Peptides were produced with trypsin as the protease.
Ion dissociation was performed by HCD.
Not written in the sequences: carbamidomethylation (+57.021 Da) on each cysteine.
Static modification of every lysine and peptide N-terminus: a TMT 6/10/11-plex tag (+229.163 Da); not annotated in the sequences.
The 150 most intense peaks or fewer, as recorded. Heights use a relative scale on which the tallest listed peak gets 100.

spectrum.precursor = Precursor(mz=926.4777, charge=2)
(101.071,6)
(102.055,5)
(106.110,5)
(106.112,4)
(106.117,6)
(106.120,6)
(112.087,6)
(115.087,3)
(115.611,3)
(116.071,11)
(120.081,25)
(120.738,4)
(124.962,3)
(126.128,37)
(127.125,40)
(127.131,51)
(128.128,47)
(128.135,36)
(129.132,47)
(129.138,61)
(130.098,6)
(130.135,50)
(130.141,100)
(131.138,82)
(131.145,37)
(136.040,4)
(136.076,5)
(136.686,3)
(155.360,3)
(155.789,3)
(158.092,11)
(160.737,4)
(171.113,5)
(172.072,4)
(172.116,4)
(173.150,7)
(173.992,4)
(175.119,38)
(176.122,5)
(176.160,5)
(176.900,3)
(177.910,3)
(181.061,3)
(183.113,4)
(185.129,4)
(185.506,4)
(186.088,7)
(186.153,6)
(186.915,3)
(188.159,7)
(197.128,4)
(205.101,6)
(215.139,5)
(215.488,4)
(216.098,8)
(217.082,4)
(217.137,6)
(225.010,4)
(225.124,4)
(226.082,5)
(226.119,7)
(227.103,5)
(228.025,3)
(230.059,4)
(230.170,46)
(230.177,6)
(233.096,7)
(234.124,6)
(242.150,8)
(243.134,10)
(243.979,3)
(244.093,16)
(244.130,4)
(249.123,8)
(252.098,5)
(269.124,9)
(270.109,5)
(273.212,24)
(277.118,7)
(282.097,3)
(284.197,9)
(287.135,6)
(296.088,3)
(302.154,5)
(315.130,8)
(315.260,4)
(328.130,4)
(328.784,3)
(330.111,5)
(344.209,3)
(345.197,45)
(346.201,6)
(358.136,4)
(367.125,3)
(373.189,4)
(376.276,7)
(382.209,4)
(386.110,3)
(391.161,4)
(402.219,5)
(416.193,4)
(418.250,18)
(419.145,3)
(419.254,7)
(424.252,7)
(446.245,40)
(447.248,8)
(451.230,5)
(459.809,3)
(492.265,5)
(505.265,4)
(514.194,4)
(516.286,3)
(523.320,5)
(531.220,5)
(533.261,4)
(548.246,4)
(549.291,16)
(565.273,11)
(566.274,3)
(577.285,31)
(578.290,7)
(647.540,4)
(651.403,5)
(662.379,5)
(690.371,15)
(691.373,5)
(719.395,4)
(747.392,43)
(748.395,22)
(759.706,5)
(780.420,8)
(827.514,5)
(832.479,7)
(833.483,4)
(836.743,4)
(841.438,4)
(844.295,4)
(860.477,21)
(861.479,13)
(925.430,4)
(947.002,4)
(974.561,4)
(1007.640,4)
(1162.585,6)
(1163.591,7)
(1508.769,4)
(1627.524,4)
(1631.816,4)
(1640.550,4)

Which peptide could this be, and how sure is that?
- DTMLGLLANENFER (prob. 0.99)

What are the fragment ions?
Imm-E at 102.055; Imm-R-17 at 112.087; Imm-F at 120.081; reporter ion at 126.128; reporter ion at 127.125; reporter ion at 127.131; reporter ion at 128.128; reporter ion at 128.135; reporter ion at 129.132; reporter ion at 129.138; reporter ion at 130.135; reporter ion at 130.141; reporter ion at 131.138; reporter ion at 131.145; y_1-17 at 158.092; y_1 at 175.119; y_1 M+1 at 176.122; cleaved tag at 230.170; internal LGL at 284.197; y_2-17 at 287.135; internal MLG at 302.154; internal ANE at 315.130; b_1 at 345.197; b_1 M+1 at 346.201; internal NEN at 358.136; internal ENF at 391.161; a_2 at 418.250; a_2 M+1 at 419.254; b_2 at 446.245; b_2 M+1 at 447.248; y_3 at 451.230; y_4-17 at 548.246; a_3 at 549.291; y_4 at 565.273; y_4 M+1 at 566.274; b_3 at 577.285; b_3 M+1 at 578.290; a_4 at 662.379; b_4 at 690.371; b_4 M+1 at 691.373; a_5 at 719.395; b_5 at 747.392; b_5 M+1 at 748.395; a_6 at 832.479; a_6 M+1 at 833.483; b_6 at 860.477; b_6 M+1 at 861.479; y_10 at 1162.585; y_10 M+1 at 1163.591

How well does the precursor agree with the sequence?
Calculated m/z: 926.4772; error: +0.5 ppm.

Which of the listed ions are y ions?
y1, y3, y4 and y10.

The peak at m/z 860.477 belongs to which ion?
For m/z 860.477, the assignment is b_6: the first 6 residues (DTMLGL), charge 1+.